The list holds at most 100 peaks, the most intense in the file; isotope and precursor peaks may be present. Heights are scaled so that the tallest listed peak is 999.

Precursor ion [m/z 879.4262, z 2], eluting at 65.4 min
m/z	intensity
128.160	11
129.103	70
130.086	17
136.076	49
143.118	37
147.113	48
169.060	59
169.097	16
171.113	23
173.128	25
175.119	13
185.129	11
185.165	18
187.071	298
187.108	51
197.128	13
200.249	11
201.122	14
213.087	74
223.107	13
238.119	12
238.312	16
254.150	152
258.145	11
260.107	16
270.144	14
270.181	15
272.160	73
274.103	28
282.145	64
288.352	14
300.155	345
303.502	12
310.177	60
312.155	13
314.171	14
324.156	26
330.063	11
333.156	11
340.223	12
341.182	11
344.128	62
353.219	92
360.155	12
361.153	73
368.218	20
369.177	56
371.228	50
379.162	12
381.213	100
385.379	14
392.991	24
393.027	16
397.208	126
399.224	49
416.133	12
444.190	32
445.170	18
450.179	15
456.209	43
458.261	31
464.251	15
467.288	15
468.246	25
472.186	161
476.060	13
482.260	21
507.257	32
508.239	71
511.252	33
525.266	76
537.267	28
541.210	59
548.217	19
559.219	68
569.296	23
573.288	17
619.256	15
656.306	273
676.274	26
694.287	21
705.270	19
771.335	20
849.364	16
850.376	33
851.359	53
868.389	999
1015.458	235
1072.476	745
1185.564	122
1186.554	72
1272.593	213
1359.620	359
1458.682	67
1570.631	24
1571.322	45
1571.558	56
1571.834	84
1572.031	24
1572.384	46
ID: EGIVSSLGFPDMQSYK
Match probability: 99%
Intensity explained: 77%
Bonds covered: 14 of 15
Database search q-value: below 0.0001
Protein: Erythrocyte membrane protein, putative (A0A5K4F7L8)
Protein's organism: Schistosoma mansoni
Observed mass: 1756.838 Da
Order taken from the database: E1-G2
Peak annotations: 868.39 y7, 1072.48 y9, 1359.62 y12, 300.16 b3, 187.07 b2, 656.31 y5, 1015.46 y8, 1272.59 y11, 472.19 internal PDMQ, 397.21 y3, 1185.56 y10, 381.21 b4-H2O, 525.27 y4, 213.09 internal PD, 272.16 a3, 361.15 internal QSY-H2O, 129.10 y1-H2O, 559.22 internal PDMQS, 1458.68 y13, 282.15 b3-H2O, 344.13 internal PDM, 310.18 y2, 169.06 b2-H2O, 851.36 y7-NH3, 187.11 internal VS, 371.23 a4, 136.08 immonium Y, 399.22 b4, 147.11 y1, 143.12 internal GI-CO, 850.38 y7-H2O, 507.26 y4-H2O, 173.13 internal SL-CO, 468.25 b5-H2O, 171.11 internal GI, 771.34 y6, 573.29 b6, 130.09 y1-NH3, 169.10 internal VS-H2O, 260.11 internal MQ, 270.18 internal GIV, 201.12 internal SL, 360.16 internal FPD, 379.16 internal QSY, 258.15 internal SLG

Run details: The biological source of the sample is Schistosoma mansoni. Sample details: material: esophageal fragment; time: adult, 45 days after mouse infection. Digested with trypsin.